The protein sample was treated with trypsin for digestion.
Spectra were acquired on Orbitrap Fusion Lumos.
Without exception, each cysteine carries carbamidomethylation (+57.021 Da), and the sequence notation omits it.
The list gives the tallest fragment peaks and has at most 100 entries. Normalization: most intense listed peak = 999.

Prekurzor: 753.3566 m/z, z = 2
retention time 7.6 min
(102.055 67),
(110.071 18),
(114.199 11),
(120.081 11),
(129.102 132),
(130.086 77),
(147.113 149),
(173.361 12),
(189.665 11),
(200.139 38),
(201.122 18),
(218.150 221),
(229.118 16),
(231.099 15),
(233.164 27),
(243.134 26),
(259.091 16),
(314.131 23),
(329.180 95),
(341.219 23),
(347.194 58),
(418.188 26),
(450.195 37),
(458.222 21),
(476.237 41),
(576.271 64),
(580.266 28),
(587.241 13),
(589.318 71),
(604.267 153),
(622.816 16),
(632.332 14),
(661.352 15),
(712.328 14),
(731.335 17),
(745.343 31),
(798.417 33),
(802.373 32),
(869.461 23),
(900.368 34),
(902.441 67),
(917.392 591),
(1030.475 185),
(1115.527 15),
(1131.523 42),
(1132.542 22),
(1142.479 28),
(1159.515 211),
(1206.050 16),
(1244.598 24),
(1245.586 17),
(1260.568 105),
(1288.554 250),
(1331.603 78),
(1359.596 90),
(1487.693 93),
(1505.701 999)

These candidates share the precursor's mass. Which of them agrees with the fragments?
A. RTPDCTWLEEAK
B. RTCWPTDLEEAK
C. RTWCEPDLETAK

Answer: B
Match counts for b and y ions: 11 for A, 15 for B and 6 for C.

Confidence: 99%
Marked peaks:
* 102.055 = imm. E
* 129.102 = y(1)-H2O
* 130.086 = y(1)-NH3
* 147.113 = y(1)
* 200.139 = y(2)-H2O
* 201.122 = y(2)-NH3
* 218.150 = y(2)
* 229.118 = int(DL)
* 231.099 = int(EE-CO)
* 243.134 = int(LE)
* 259.091 = int(EE)
* 314.131 = int(PTD)
* 329.180 = y(3)-H2O
* 347.194 = y(3)
* 418.188 = b(3)
* 450.195 = b(7)-H2O++
* 458.222 = y(4)-H2O
* 476.237 = y(4)
* 576.271 = a(4)
* 580.266 = b(9)++
* 587.241 = b(4)-NH3
* 589.318 = y(5)
* 604.267 = b(4)
* 802.373 = b(6)
* 900.368 = b(7)-NH3
* 902.441 = y(8)
* 917.392 = b(7)
* 1030.475 = b(8)
* 1131.523 = a(9)
* 1142.479 = b(9)-NH3
* 1159.515 = b(9)
* 1260.568 = a(10)
* 1288.554 = b(10)
* 1331.603 = y(11)-H2O
* 1359.596 = b(11)
* 1505.701 = precursor